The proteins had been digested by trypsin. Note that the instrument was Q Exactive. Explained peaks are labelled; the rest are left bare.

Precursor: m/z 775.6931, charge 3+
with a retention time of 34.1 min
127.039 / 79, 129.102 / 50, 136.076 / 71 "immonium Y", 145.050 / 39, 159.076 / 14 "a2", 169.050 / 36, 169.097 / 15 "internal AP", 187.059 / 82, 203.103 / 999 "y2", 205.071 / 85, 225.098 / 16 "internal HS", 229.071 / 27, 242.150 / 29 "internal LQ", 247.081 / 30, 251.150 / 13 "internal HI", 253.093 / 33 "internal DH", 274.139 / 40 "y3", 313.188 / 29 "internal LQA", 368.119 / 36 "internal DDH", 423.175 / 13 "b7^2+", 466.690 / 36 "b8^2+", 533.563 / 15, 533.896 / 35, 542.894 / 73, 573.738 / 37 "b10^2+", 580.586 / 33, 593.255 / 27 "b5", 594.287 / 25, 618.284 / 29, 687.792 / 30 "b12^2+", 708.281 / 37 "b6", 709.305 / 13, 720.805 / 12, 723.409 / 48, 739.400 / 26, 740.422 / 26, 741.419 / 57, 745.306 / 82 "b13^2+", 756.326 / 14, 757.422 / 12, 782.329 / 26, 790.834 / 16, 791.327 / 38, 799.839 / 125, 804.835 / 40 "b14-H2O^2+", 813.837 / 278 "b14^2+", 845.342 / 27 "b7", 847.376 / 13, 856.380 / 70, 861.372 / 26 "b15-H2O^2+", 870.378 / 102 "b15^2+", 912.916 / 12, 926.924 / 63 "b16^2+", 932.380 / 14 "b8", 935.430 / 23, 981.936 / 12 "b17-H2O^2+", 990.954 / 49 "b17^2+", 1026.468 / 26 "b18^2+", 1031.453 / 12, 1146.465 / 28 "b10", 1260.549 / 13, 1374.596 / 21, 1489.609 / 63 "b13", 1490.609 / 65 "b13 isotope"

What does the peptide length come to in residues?
It contains 21 residues.

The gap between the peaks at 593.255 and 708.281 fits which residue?
Measured gap 115.026 versus residue mass 115.027: a match to aspartate (D).

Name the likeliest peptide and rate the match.
DAYKDDHSVDIDDHILQAAPS
How sure: 99%

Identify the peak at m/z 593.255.
What appears at m/z 593.255 is b5, namely the first 5 residues (DAYKD), charge 1+.

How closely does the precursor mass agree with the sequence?
Since the calculated m/z is 775.6925, the error works out to +0.8 ppm.

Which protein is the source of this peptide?
GPI anchored protein, putative (AFUB_066710, B0Y6F1, Aspergillus fumigatus), residues 243 to 263.